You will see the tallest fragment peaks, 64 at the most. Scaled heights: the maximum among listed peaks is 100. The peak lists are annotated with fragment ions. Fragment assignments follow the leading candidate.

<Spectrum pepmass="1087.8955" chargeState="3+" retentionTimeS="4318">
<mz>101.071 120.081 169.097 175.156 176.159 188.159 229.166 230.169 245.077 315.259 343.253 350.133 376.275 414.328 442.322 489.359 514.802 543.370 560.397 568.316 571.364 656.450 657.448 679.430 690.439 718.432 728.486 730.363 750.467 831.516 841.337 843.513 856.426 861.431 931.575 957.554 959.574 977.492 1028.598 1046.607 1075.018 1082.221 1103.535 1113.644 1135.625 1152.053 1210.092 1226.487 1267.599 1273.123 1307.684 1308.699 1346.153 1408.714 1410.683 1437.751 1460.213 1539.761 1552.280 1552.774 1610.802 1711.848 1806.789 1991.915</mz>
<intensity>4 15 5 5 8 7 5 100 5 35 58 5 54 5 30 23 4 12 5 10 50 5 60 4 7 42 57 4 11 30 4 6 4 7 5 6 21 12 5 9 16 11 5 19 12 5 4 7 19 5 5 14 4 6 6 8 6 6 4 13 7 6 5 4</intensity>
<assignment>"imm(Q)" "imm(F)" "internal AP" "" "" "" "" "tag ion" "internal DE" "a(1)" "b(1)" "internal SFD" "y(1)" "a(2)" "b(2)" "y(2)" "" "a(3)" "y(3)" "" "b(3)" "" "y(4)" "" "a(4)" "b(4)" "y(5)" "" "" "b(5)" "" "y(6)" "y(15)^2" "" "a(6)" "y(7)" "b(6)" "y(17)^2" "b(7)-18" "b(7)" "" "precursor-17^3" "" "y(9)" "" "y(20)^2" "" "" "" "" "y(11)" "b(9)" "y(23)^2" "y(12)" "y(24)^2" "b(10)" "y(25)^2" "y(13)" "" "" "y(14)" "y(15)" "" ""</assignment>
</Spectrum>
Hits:
#1 [TMT6plex]-IVEFLQSFDEITAMTGDGVNDAPALK[TMT6plex] with a sodium ion in place of a proton (+21.982 Da) (unlocalised) [good, 90%]
Taxon: Homo sapiens

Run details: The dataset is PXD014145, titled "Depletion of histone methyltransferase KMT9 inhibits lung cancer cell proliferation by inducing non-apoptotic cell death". This one is from Homo sapiens. Sample conditions: strain: A549; material: cells; time: 3 days after transfection; medium: DMEM with 10% fetal calf serum; mixed conditions: siControl and siKMT9alpha knock-down, 4 replicates each. The enzyme used for digestion was trypsin. Instrument: Q Exactive; fragmentation: HCD.